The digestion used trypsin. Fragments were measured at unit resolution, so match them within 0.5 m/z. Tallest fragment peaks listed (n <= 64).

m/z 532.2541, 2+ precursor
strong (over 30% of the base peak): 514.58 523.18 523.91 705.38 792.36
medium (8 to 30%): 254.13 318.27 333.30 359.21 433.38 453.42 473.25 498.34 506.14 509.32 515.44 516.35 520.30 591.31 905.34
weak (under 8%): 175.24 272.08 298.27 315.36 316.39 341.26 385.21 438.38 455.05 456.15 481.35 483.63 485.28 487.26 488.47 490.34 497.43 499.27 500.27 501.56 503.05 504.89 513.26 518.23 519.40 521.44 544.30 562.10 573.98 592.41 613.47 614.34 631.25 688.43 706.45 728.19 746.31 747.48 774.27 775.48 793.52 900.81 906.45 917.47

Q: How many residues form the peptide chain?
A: 11 amino acid residues.

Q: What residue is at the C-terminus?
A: K = lysine.

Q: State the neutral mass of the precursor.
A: Taking the proton mass 1.00728 off the m/z and then multiplying by 2 gives 1062.494 Da.

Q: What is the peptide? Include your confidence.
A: GTISNASDGNK (confidence 99%)

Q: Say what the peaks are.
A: 254.13 = b3-H2O | 318.27 = y3 | 341.26 = b4-H2O | 359.21 = b4 | 433.38 = y4 | 453.42 = y9++ | 473.25 = b5 | 520.30 = y5 | 521.44 = y5 13C | 523.18 = parent-H2O++ | 544.30 = b6 | 591.31 = y6 | 592.41 = y6 13C | 614.34 = b7-NH3 | 631.25 = b7 | 705.38 = y7 | 706.45 = y7 13C | 746.31 = b8 | 747.48 = b8 13C | 774.27 = y8-H2O | 792.36 = y8 | 793.52 = y8 13C | 905.34 = y9 | 906.45 = y9 13C | 917.47 = b10